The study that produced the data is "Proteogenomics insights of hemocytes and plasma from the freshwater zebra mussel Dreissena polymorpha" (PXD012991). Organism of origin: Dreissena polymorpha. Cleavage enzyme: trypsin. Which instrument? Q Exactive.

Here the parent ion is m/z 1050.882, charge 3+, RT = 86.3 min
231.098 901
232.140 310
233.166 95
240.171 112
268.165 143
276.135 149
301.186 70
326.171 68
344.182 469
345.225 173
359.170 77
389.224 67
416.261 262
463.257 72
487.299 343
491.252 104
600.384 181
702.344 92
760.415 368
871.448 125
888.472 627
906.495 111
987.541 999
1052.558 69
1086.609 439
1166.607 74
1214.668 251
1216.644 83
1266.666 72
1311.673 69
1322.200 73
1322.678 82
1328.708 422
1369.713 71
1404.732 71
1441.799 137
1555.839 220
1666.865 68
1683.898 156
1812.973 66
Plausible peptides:
#1 TELFQTVDLYEKQNLNQVVQC(+57.02)IAALGR (99%)
Modified residues: carbamidomethylation on C21 | Elemental formula: C138H224N38O44S | Monoisotopic mass: 3149.6179 Da | Bonds covered: 21 of 26 | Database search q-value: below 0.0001 | From protein: Transgelin (DPMN_050046, A0A9D4CG07) | Location: 107-133 | Precursor neutral mass: 3149.624 Da | Residues the ladder does not order: T1-E2, T6-V7, D8-L9, Y10-E11, G26-R27
Identified fragments:
231.098 901 b2
232.140 310 y2
233.166 95 ?
240.171 112 ?
268.165 143 ?
276.135 149 internal FQ
301.186 70 ?
326.171 68 b3-H2O
344.182 469 b3
345.225 173 y3
359.170 77 ?
389.224 67 ?
416.261 262 y4
463.257 72 a4
487.299 343 y5
491.252 104 b4
600.384 181 y6
702.344 92 b6-H2O
760.415 368 y7
871.448 125 y8-NH3
888.472 627 y8
906.495 111 y16^2+
987.541 999 y9
1052.558 69 y18^2+
1086.609 439 y10
1166.607 74 y20^2+
1214.668 251 y11
1216.644 83 ?
1266.666 72 y22^2+
1311.673 69 y12-NH3
1322.200 73 ?
1322.678 82 ?
1328.708 422 y12
1369.713 71 ?
1404.732 71 ?
1441.799 137 y13
1555.839 220 y14
1666.865 68 y15-NH3
1683.898 156 y15
1812.973 66 ?